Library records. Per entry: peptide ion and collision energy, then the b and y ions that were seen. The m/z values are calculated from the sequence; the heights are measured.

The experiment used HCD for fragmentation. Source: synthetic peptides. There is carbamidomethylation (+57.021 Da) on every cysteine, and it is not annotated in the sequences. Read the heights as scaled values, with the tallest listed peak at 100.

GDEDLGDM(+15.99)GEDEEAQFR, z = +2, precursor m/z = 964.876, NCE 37
173.056[78%] (b2)
175.119[54%] (y1)
302.098[39%] (b3)
322.187[55%] (y2)
417.125[54%] (b4)
450.246[43%] (y3)
521.283[92%] (y4)
530.209[11%] (b5)
587.231[5%] (b6)
614.251[1%] (y10²⁺)
650.326[54%] (y5)
702.258[3%] (b7)
779.368[89%] (y6)
849.293[1%] (b8)
894.395[71%] (y7)
1023.438[20%] (y8)
1080.459[100%] (y9)
1227.495[12%] (y10)
1342.522[4%] (y11)
1399.543[18%] (y12)

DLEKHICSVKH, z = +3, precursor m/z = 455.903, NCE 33
156.077[100%] (y1)
229.118[6%] (b2)
284.172[5%] (y2)
315.655[1%] (y5²⁺)
358.161[2%] (b3)
372.197[4%] (y6²⁺)
440.727[8%] (y7²⁺)
470.272[5%] (y4)
504.774[5%] (y8²⁺)
569.295[13%] (y9²⁺)
605.816[2%] (b10²⁺)
623.315[2%] (b5)
630.303[6%] (y5)
736.399[1%] (b6)
743.387[3%] (y6)
880.446[2%] (y7)

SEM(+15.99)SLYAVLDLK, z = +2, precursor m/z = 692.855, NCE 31
147.113[19%] (y1)
217.082[27%] (b2)
260.197[35%] (y2)
364.117[21%] (b3)
375.224[26%] (y3)
411.242[1%] (y7²⁺)
451.149[13%] (b4)
488.308[36%] (y4)
564.233[7%] (b5)
584.818[8%] (y10²⁺)
587.376[27%] (y5)
649.339[1%] (y11²⁺)
658.413[51%] (y6)
727.297[1%] (b6)
798.334[3%] (b7)
821.477[100%] (y7)
897.402[2%] (b8)
934.561[26%] (y8)
1021.593[48%] (y9)
1168.628[16%] (y10)

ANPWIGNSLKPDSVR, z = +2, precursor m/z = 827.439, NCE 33
175.119[9%] (y1)
186.087[16%] (b2)
274.187[2%] (y2)
283.140[11%] (b3)
361.219[25%] (y3)
469.219[12%] (b4)
476.246[1%] (y4)
508.280[2%] (y9²⁺)
536.791[7%] (y10²⁺)
573.299[44%] (y5)
582.303[4%] (b5)
593.333[15%] (y11²⁺)
639.325[2%] (b6)
686.373[9%] (y12²⁺)
701.394[14%] (y6)
734.899[73%] (y13²⁺)
753.368[2%] (b7)
791.920[3%] (y14²⁺)
814.478[8%] (y7)
901.510[15%] (y8)
1015.553[14%] (y9)
1072.575[100%] (y10)
1185.659[48%] (y11)
1293.659[2%] (b12)
1371.738[12%] (y12)
1468.791[8%] (y13)

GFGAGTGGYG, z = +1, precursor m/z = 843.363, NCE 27
205.097[9%] (b2)
239.103[33%] (y2)
262.119[34%] (b3)
296.124[19%] (y3)
333.156[21%] (b4)
353.146[29%] (y4)
390.177[28%] (b5)
454.193[59%] (y5)
491.225[40%] (b6)
511.215[88%] (y6)
548.246[17%] (b7)
582.252[45%] (y7)
605.268[28%] (b8)
639.273[100%] (y8)
768.331[60%] (b9)
786.342[9%] (y9)